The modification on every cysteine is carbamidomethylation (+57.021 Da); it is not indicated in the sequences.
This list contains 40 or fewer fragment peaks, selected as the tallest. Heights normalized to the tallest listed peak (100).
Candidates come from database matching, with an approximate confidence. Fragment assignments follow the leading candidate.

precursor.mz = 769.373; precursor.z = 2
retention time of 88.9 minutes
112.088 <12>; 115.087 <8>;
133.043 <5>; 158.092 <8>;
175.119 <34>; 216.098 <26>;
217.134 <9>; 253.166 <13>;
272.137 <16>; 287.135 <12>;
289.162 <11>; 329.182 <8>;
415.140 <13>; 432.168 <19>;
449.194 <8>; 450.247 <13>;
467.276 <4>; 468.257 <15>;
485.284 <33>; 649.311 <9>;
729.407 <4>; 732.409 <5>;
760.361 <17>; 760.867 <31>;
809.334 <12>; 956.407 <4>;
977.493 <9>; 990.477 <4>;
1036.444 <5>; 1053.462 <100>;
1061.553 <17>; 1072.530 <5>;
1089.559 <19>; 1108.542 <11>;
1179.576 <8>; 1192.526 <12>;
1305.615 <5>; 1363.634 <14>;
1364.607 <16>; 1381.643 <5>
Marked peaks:
y1 +R 175.119
y2 +N 289.162
y3 +C 449.194
y5 +TV 649.311
y6 +C 809.334
y7 +F 956.407
y8 +P 1053.462
b2 +QS 216.098
b3 +L 329.182
b4 +R 485.284
b6 +PF 729.407
b8 +CT 990.477
b9 +V 1089.559
b11 +CN 1363.634
y1-NH3 158.092
y2-NH3 272.137
y3-NH3 432.168
y8-NH3 1036.444
y9-NH3 1192.526
y10-NH3 1305.615
b4-H2O 467.276
b4-NH3 468.257
b9-NH3 1072.530
a9 1061.553
precursor-H2O²⁺ 760.361
precursor-NH3²⁺ 760.867
immonium R-NH3 112.088
immonium C(cam) 133.043
Interpretation: QSLRPFCTVCNR, 99%
Modified residues: only the fixed ones | Explained intensity: 79% | Bonds covered: 10 of 11 | Protein match: Cip1-interacting zinc finger protein (CIZ1, Q9ULV3) | Organism: Homo sapiens | Order taken from the database: Q1-S2
Looks chimeric with: TNAAAMNMGRPFQK, 2+, precursor 768.88. Ions: b3 287.135, y8 977.493, y9 1108.542, y10 1179.576

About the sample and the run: Sample species: Homo sapiens. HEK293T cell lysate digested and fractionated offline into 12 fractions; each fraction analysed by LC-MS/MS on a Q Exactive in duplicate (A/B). Digestion enzyme: trypsin. Ions fragmented via HCD.